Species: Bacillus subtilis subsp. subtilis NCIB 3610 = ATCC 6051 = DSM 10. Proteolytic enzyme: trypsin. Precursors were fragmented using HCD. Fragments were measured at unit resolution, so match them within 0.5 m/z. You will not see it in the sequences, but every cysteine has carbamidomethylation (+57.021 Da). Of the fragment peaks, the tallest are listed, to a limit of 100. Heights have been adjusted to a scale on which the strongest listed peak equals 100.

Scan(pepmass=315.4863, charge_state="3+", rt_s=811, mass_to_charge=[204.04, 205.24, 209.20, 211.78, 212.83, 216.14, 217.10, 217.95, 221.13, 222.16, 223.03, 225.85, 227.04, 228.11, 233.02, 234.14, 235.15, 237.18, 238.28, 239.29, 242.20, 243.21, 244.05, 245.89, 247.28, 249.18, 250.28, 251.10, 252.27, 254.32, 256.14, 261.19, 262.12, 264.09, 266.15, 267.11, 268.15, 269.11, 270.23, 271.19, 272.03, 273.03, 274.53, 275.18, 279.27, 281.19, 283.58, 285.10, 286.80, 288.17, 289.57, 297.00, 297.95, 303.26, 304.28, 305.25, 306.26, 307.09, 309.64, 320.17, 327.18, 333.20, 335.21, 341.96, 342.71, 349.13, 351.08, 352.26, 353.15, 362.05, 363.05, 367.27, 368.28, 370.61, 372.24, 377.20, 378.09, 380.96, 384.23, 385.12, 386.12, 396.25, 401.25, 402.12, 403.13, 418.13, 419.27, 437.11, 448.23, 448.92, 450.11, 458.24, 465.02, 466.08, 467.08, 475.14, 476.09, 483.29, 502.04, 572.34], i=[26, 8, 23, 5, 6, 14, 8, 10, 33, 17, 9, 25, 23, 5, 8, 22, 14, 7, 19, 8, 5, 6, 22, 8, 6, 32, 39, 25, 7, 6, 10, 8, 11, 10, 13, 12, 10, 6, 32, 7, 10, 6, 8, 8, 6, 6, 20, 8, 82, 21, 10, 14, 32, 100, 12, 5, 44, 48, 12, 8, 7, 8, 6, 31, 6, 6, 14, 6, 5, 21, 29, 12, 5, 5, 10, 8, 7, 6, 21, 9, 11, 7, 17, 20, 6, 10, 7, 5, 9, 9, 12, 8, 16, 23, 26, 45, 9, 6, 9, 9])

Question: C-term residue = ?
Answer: R (arginine).

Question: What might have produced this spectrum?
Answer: EDQPGDKR - 98%

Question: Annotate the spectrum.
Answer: 238.28 -> y4²⁺, 286.80 -> y5²⁺, 303.26 -> y2, 418.13 -> y3, 475.14 -> y4, 476.09 -> y4 13C, 572.34 -> y5

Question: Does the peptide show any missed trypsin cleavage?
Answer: The chain stayed uncut after K7, which makes 1.

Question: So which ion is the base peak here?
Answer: The ion at m/z 303.26 is y2, corresponding to the last 2 residues (KR), charge 1+.

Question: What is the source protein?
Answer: Dimodular nonribosomal peptide synthase (dhbF, P45745), residues 889 to 896.